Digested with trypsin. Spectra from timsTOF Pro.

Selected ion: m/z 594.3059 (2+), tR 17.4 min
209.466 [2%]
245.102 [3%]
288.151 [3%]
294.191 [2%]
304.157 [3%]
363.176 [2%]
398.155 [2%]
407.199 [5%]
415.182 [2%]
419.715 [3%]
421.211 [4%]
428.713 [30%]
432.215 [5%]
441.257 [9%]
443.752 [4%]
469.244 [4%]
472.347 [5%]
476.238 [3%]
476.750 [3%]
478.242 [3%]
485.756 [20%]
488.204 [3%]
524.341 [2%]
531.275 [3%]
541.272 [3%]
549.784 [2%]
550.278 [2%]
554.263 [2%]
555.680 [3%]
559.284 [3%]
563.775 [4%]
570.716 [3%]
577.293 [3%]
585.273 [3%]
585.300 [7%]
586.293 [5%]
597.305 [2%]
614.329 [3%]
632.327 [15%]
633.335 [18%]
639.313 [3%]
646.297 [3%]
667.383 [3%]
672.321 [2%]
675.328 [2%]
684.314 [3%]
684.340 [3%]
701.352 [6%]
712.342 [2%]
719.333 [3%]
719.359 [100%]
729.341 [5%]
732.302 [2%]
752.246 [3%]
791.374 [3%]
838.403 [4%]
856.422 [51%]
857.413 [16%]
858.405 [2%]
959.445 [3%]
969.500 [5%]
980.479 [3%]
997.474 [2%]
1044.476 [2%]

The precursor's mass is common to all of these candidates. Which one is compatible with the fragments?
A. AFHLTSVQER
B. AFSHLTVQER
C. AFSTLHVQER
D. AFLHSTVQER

D, sequence AFLHSTVQER.

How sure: 99%
Assignments: y2 304.157, y3 432.215, y5 632.327, y6 719.359, y7 856.422, y7 2+ 428.713, y8 969.500, b4 469.244, y6-H2O 701.352, y7-H2O 838.403, y9-H2O 2+ 549.784, y9-NH3 2+ 550.278, b6-H2O 639.313, a4 441.257, precursor-H2O 2+ 585.300, internal-STV 288.151